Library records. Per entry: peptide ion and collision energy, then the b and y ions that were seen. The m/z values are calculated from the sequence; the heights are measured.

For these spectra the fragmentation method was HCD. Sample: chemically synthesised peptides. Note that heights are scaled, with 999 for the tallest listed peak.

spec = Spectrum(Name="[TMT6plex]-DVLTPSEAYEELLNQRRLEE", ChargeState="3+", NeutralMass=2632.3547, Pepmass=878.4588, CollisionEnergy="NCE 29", peaks=[
    (345.197, 661, "b_1"),
    (415.728, 84, "y_6^2+"),
    (444.266, 352, "b_2"),
    (546.288, 99, "y_4"),
    (557.350, 464, "b_3"),
    (585.833, 689, "y_9^2+"),
    (650.354, 549, "y_10^2+"),
    (658.397, 999, "b_4"),
    (796.407, 113, "y_12^2+"),
    (831.926, 774, "y_13^2+"),
    (842.482, 99, "b_6"),
    (971.525, 338, "b_7"),
    (988.490, 788, "y_16^2+"),
    (1039.013, 493, "y_17^2+"),
    (1042.562, 464, "b_8"),
    (1044.544, 225, "b_16^2+"),
    (1095.556, 675, "y_18^2+"),
    (1145.090, 830, "y_19^2+"),
    (1463.710, 127, "b_11")
])

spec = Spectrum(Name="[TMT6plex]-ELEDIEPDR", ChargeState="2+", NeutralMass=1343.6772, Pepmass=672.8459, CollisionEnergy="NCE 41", peaks=[
    (175.119, 929, "y_1"),
    (290.146, 30, "y_2"),
    (315.166, 10, "y_5^2+"),
    (359.213, 380, "b_1"),
    (387.199, 599, "y_3"),
    (472.297, 150, "b_2"),
    (516.241, 50, "y_4"),
    (601.339, 160, "b_3"),
    (629.325, 400, "y_5"),
    (716.366, 999, "b_4"),
    (744.352, 70, "y_6"),
    (829.450, 120, "b_5"),
    (873.395, 30, "y_7"),
    (958.493, 90, "b_6"),
    (986.479, 80, "y_8"),
    (1170.573, 40, "b_8")
])

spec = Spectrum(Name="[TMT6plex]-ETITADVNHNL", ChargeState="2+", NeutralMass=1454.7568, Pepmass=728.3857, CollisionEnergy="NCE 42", peaks=[
    (132.102, 10, "y_1"),
    (246.145, 20, "y_2"),
    (359.213, 220, "b_1"),
    (383.204, 80, "y_3"),
    (460.260, 280, "b_2"),
    (573.345, 270, "b_3"),
    (605.817, 30, "b_9^2+"),
    (674.392, 230, "b_4"),
    (745.429, 130, "b_5"),
    (860.456, 999, "b_6"),
    (959.525, 190, "b_7"),
    (1073.568, 200, "b_8")
])

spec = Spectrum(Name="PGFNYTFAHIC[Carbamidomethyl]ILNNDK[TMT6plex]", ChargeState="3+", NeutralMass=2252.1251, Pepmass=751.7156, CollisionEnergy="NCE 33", peaks=[
    (155.081, 709, "b_2"),
    (302.150, 280, "b_3"),
    (376.276, 959, "y_1"),
    (416.193, 260, "b_4"),
    (416.740, 20, "y_5^2+"),
    (491.303, 320, "y_2"),
    (518.238, 559, "b_9^2+"),
    (574.780, 200, "b_10^2+"),
    (579.256, 120, "b_5"),
    (605.346, 569, "y_3"),
    (654.795, 350, "b_11^2+"),
    (678.369, 140, "y_9^2+"),
    (680.304, 40, "b_6"),
    (711.337, 120, "b_12^2+"),
    (713.887, 60, "y_10^2+"),
    (719.389, 999, "y_4"),
    (787.422, 90, "y_11^2+"),
    (827.372, 30, "b_7"),
    (832.473, 659, "y_5"),
    (837.945, 140, "y_12^2+"),
    (898.409, 120, "b_8"),
    (919.477, 50, "y_13^2+"),
    (945.557, 200, "y_6"),
    (976.499, 60, "y_14^2+"),
    (1035.468, 160, "b_9"),
    (1078.543, 60, "y_16^2+"),
    (1105.587, 420, "y_7"),
    (1148.552, 30, "b_10"),
    (1218.671, 130, "y_8"),
    (1308.583, 30, "b_11"),
    (1355.730, 40, "y_9")
])

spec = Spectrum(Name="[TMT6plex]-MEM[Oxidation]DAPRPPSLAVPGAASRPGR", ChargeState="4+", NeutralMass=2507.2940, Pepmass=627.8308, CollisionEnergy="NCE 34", peaks=[
    (175.119, 22, "y_1"),
    (329.193, 67, "y_3"),
    (434.741, 422, "y_9^2+"),
    (478.272, 89, "y_15^3+"),
    (484.275, 22, "y_10^2+"),
    (490.253, 22, "b_2"),
    (538.757, 89, "b_7^2+"),
    (562.657, 44, "y_17^3+"),
    (572.326, 22, "y_5"),
    (586.336, 999, "y_18^3+"),
    (619.852, 22, "y_13^2+"),
    (643.363, 44, "y_6"),
    (668.378, 67, "y_14^2+"),
    (679.326, 44, "b_10^2+"),
    (716.905, 200, "y_15^2+"),
    (735.868, 67, "b_11^2+"),
    (752.316, 178, "b_4"),
    (771.386, 222, "b_12^2+"),
    (820.921, 111, "b_13^2+"),
    (823.353, 22, "b_5"),
    (868.475, 133, "y_9")
])